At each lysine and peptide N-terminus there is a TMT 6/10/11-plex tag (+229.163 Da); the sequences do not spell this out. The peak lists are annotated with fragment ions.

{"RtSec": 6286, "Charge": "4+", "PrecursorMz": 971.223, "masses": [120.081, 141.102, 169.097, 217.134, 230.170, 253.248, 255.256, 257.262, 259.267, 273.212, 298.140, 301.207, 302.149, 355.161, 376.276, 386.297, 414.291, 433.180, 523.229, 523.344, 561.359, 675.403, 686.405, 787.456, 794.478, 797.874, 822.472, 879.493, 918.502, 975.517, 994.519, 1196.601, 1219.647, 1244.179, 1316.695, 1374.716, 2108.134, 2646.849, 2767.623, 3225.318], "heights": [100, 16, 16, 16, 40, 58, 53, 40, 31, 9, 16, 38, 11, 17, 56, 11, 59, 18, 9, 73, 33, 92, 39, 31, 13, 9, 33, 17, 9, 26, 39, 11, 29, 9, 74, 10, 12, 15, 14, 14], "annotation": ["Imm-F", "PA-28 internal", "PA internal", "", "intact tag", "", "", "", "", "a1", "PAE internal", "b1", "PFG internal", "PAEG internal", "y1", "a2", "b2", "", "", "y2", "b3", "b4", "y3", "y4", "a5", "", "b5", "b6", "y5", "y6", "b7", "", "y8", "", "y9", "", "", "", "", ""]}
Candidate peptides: {"AIFNFGDSNSDTGGFFSAFPAEGPPFGMTYFK": "90%"}
PTMs: only the fixed ones
Molecular formula: C177[13C]8H255N37[15N]2O51S
Calculated mass: 3880.8489 Da
Matched intensity: 74%
Cleavages seen: 15 of 31
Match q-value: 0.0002
Residues the ladder does not order: S8-G23, P25-F26

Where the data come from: Derived from Lathyrus oleraceus subsp. oleraceus. The sample: material: seed protein isolate. Enzyme: trypsin. Run on Q Exactive.